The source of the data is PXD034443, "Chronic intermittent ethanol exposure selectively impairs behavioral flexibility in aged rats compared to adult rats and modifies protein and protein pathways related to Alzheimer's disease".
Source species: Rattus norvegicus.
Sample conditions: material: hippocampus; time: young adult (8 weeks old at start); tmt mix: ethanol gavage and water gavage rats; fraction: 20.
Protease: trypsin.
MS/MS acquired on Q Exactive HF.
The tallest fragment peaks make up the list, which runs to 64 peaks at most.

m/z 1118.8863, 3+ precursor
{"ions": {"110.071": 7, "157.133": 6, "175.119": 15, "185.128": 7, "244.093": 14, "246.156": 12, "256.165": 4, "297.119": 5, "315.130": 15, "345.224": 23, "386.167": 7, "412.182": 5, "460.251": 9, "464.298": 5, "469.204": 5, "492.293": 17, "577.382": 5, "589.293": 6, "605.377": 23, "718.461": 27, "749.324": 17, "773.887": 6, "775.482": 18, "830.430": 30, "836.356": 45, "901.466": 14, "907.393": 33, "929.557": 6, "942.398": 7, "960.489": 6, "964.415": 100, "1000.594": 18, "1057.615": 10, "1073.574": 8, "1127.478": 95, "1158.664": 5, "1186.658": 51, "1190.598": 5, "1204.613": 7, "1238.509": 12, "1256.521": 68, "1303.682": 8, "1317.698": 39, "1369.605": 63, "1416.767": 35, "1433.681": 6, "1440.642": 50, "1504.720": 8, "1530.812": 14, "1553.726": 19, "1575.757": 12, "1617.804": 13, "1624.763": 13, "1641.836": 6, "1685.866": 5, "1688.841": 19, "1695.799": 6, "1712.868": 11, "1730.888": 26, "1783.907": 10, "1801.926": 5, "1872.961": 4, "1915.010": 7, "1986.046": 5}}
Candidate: ILGAHILGPGAGEMVNEAALALEYGASC(cam)EDVAR [99%]
PTMs: carbamidomethylation on C28
Precursor mass error: -0.4 ppm
Intensity explained: 90%
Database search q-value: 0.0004
Protein: Dihydrolipoyl dehydrogenase, mitochondrial (Dld, Q6P6R2)
Organism: Rattus norvegicus
Neutral mass: 3353.637 Da
Peak labels: 110.07: immonium H; 157.13: int(AL-CO); 175.12: y1; 185.13: int(AL); 244.09: int(NE); 246.16: y2; 256.17: int(AAL); 297.12: int(NEA-H2O); 315.13: int(NEA); 345.22: y3; 386.17: int(NEAA); 412.18: int(PGAGE); 460.25: y4; 464.30: a5; 492.29: b5; 577.38: a6; 589.29: y5; 605.38: b6; 718.46: b7; 749.32: y6; 775.48: b8; 830.43: b17 2+; 836.36: y7; 901.47: b19 2+; 907.39: y8; 929.56: b10; 964.42: y9; 1000.59: b11; 1057.62: b12; 1127.48: y10; 1158.66: a13; 1186.66: b13; 1238.51: y11-H2O; 1256.52: y11; 1317.70: b14; 1369.61: y12; 1416.77: b15; 1440.64: y13; 1530.81: b16; 1553.73: y14; 1624.76: y15; 1641.84: b17-H2O; 1695.80: y16; 1712.87: b18-H2O; 1730.89: b18; 1783.91: b19-H2O; 1801.93: b19; 1915.01: b20; 1986.05: b21